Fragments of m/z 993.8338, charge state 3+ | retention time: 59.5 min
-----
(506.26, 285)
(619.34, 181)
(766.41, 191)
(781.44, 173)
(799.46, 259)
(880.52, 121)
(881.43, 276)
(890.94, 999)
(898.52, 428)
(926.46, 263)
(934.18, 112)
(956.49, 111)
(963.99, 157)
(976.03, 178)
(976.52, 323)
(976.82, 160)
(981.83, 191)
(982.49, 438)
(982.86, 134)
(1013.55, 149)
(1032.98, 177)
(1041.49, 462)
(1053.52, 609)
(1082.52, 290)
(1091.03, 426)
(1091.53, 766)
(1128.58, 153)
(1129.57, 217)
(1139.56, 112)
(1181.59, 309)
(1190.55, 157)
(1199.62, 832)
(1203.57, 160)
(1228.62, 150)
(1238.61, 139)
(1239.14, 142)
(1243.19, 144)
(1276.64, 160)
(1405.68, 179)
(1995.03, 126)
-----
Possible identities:
1. VTTAIEAIVDDAPIM[+15.9949]EQIATDFLETTR	probable
Modified residues: oxidation on M15 | Molecular formula: C129H211N31O47S | Calculated monoisotopic mass: 2978.4794 Da | Error: +0.0 ppm | Protein match: Glutamine--fructose-6-phosphate aminotransferase [isomerizing] (glmS, P64227) | Position in protein: 436-462 | Organism: Staphylococcus aureus
Fragment annotation:
506.26 y4+
619.34 y5+
766.41 y6+
781.44 b8-H2O+
799.46 b8+
880.52 b9-H2O+
881.43 y7+
890.94 y15++
898.52 b9+
926.46 y16++
1013.55 b10+
1032.98 y18-NH3++
1041.49 y18++
1053.52 y9+
1082.52 y19-NH3++
1091.03 y19++
1091.53 y19++ iso1
1128.58 b11+
1181.59 b12-H2O+
1199.62 b12+
1276.64 y11-H2O+

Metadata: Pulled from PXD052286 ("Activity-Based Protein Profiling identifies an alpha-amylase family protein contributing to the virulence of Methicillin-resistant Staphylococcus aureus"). Species: Staphylococcus aureus. Sample conditions: strain: USA300 JE2; material: cells; medium: tryptic soy agar with 100 mM MgCl2; time: 24 h growth; extract: streptavidin enrichment of probe-labelled proteins. For digestion, trypsin was used. Which instrument and fragmentation? LTQ Orbitrap and CID.